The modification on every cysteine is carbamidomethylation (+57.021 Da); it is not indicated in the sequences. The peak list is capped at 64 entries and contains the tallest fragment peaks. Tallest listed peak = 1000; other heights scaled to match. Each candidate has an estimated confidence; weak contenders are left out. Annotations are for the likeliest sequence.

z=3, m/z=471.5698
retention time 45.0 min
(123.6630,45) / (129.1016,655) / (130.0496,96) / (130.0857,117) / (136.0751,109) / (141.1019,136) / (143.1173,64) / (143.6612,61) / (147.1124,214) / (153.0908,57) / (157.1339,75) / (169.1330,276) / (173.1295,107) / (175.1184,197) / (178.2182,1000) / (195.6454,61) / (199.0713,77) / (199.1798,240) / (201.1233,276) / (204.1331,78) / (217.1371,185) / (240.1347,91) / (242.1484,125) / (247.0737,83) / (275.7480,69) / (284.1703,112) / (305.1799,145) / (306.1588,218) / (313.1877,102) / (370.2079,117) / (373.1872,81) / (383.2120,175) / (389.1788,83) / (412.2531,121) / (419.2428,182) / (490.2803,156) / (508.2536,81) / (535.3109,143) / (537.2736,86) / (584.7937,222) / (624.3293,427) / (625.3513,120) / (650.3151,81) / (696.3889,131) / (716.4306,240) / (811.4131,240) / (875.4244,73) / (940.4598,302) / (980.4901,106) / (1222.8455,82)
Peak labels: y(1) 175.1184, a(2) 217.1371, y(3) 383.2120, y(9)^2 584.7937, y(4) 625.3513, y(10)^2 650.3151, y(5) 696.3889, y(6) 811.4131, y(7) 940.4598
First choice: LMDIEDAK(+114.04)AHR
Match confidence: firm
Elemental formula: C58H97N19O20S; Calculated mass: 1411.6878 Da; Mass error: -0.2 ppm; Bond coverage: 8 of 10; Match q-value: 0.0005; Precursor neutral mass: 1411.688 Da; Residues whose order the peaks leave open: D3-I4, A9-H10

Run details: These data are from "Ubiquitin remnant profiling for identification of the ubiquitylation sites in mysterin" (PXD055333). Sample origin: Homo sapiens. HEK293T lysates trypsin-digested; K-ε-GG ubiquitin remnant peptides enriched (PTMScan kit); EASY-nLC 1200 C18 120-min gradient; Orbitrap Fusion Lumos DDA, HCD 30%. Conditions of this sample: strain: HEK293T; material: cells; genotype: mysterin RING finger mutant (H4014N) overexpression; extract: K-ε-GG ubiquitin remnant peptide enrichment. Protein digestion was performed with trypsin. The spectra come from Orbitrap Fusion Lumos, and fragmentation was by HCD.